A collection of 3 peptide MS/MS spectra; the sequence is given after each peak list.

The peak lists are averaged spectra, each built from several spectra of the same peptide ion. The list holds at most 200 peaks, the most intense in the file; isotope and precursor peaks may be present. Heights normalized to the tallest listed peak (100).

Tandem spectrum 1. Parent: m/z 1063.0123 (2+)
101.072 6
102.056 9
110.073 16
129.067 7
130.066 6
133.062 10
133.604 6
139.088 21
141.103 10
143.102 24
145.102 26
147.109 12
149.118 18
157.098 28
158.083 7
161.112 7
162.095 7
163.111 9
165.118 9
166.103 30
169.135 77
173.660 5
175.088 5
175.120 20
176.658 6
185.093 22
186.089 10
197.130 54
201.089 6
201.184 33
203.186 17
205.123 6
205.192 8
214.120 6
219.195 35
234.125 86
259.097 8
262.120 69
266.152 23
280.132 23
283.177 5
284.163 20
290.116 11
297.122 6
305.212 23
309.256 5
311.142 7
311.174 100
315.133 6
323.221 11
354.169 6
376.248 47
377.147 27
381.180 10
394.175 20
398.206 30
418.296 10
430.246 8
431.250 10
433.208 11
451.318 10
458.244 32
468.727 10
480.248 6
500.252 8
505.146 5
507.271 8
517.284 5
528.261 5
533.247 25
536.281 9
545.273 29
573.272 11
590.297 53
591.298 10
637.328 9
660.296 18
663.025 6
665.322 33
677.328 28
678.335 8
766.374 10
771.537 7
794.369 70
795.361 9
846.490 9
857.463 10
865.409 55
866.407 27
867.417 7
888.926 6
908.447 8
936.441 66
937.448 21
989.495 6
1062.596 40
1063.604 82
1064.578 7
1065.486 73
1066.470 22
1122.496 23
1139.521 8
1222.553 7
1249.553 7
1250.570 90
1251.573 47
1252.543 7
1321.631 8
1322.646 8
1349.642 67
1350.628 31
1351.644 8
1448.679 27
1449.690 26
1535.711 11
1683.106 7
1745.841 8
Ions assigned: 101.072 [immonium Q], 102.056 [immonium E], 133.062 [y1], 262.120 [y2-H2O], 266.152 [internal VSP-H2O], 280.132 [y2], 284.163 [internal VSP], 297.122 [internal EGQ-H2O], 305.212 [tag ion], 311.174 [internal PVN], 315.133 [internal EGQ], 376.248 [b1], 377.147 [y3-NH3], 394.175 [y3], 398.206 [internal SPVN], 458.244 [internal PVNF], 536.281 [b2], 573.272 [y5-NH3], 590.297 [y5], 591.298 [y5 M+1], 637.328 [a3], 660.296 [y6-NH3], 665.322 [b3], 677.328 [y6], 678.335 [y6 M+1], 766.374 [a4], 794.369 [b4], 795.361 [b4 M+1], 857.463 [y8-H2O], 865.409 [b5], 866.407 [b5 M+1], 867.417 [b5 M+2], 908.447 [a6], 936.441 [b6], 937.448 [b6 M+1], 1065.486 [b7], 1122.496 [b8], 1250.570 [b9], 1251.573 [b9 M+1], 1321.631 [a10], 1322.646 [a10 M+1], 1349.642 [b10], 1350.628 [b10 M+1], 1351.644 [b10 M+2], 1448.679 [b11], 1449.690 [b11 M+1], 1535.711 [b12]
Call: [+304.2054]-AC[+57.0215]EEAAEGQVVSPVNFN
Probability: 99%

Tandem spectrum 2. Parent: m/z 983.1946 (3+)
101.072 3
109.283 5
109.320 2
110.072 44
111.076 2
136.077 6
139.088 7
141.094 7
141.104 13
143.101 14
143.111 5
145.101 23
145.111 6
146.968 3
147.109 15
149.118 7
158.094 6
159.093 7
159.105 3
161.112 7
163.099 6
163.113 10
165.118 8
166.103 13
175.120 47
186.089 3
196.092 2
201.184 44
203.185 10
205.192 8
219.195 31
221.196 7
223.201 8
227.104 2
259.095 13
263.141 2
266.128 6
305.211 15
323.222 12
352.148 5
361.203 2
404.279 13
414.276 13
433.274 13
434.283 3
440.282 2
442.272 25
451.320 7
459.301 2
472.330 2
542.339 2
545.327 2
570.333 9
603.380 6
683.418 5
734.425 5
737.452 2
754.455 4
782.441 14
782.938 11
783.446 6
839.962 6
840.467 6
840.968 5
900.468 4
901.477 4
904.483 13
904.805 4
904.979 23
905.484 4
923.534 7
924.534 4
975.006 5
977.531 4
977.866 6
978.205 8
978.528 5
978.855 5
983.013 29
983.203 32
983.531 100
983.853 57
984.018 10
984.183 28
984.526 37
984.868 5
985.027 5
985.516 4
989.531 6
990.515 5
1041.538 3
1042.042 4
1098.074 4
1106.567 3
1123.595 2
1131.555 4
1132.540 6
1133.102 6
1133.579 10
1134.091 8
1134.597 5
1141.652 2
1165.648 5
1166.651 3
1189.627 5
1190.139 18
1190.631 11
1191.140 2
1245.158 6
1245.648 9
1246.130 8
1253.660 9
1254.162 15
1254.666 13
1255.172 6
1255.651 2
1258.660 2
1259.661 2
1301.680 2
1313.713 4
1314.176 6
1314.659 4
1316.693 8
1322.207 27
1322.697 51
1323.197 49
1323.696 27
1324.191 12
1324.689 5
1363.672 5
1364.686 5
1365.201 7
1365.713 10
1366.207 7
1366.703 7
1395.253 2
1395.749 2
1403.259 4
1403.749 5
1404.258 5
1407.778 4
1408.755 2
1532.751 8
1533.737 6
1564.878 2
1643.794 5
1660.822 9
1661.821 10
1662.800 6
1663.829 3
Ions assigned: 101.072 [immonium Q], 110.072 [immonium H], 111.076 [immonium H M+1], 158.094 [y1-NH3], 159.093 [immonium W], 175.120 [y1], 305.211 [tag ion], 414.276 [a1], 434.283 [b5^2], 442.272 [b1], 472.330 [y4], 542.339 [a2], 570.333 [b2], 683.418 [b3], 737.452 [y6], 754.455 [b4], 782.441 [y12^2], 782.938 [y12^2 M+1], 783.446 [y12^2 M+2], 839.962 [y13^2], 840.467 [y13^2 M+1], 840.968 [y13^2 M+2], 904.483 [y14^2], 904.979 [y14^2 M+1], 905.484 [y14^2 M+2], 923.534 [y7], 924.534 [y7 M+1], 977.531 [precursor-NH3^3], 977.866 [precursor-NH3^3 M+1], 978.205 [precursor-NH3^3 M+2], 978.528 [precursor-NH3^3 M+3], 983.203 [precursor^3], 983.531 [precursor^3 M+1], 983.853 [precursor^3 M+2], 984.183 [precursor^3 M+3], 990.515 [y16^2], 1123.595 [b8-NH3], 1133.102 [y19^2], 1165.648 [y9], 1166.651 [y9 M+1], 1189.627 [y20^2], 1245.158 [y21-NH3^2], 1245.648 [y21-NH3^2 M+1], 1246.130 [y21-NH3^2 M+2], 1253.660 [y21^2], 1254.162 [y21^2 M+1], 1254.666 [y21^2 M+2], 1255.172 [y21^2 M+3], 1322.207 [b20-NH3^2], 1322.697 [b20-NH3^2 M+1], 1323.197 [b20-NH3^2 M+2], 1323.696 [b20-NH3^2 M+3], 1407.778 [y11]
Call: [+304.2054]-HQLALTGDEDRLELEWHQALLR
Probability: 99%

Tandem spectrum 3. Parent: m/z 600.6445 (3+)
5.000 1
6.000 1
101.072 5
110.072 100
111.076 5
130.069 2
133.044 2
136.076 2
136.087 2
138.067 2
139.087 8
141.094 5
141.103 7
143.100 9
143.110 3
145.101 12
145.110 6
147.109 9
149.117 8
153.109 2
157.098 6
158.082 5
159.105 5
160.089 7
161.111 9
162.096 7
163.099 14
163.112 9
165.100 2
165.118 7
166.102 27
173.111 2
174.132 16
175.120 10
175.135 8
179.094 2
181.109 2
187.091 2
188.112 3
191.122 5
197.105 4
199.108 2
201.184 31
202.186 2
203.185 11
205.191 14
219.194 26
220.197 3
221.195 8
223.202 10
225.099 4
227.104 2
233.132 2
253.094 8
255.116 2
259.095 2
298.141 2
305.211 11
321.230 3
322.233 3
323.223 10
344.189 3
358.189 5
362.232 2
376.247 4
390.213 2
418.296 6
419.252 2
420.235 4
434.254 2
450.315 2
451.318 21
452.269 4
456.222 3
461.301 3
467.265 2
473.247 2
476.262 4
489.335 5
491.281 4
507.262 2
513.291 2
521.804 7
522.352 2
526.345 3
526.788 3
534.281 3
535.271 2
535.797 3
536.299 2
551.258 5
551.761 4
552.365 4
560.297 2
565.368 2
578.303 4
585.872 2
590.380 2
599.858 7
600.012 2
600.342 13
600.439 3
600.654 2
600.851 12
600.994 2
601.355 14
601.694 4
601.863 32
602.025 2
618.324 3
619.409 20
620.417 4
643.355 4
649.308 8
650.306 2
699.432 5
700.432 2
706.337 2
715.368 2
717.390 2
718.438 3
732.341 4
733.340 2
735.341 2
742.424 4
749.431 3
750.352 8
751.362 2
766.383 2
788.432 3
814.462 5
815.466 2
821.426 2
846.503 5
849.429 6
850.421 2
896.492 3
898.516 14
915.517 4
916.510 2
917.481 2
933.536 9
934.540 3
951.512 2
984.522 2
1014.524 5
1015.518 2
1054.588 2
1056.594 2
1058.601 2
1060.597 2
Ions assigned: 110.072 [immonium H], 111.076 [immonium H M+1], 175.120 [y1], 298.141 [internal APE], 305.211 [tag ion], 358.189 [b4^2], 376.247 [b1], 390.213 [y4], 491.281 [b2], 534.281 [y11-H2O^2], 560.297 [b3-H2O], 578.303 [b3], 600.654 [precursor^3], 600.994 [precursor^3 M+1], 618.324 [y6], 715.368 [b4], 717.390 [y7], 788.432 [y8], 917.481 [y9], 1014.524 [y10], 1015.518 [y10 M+1]
Call: [+304.2054]-AN[+0.9840]SHAPEAVVEGASR
Probability: 99%

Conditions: Sample source (organism): Escherichia coli. Peptide fragmentation: HCD.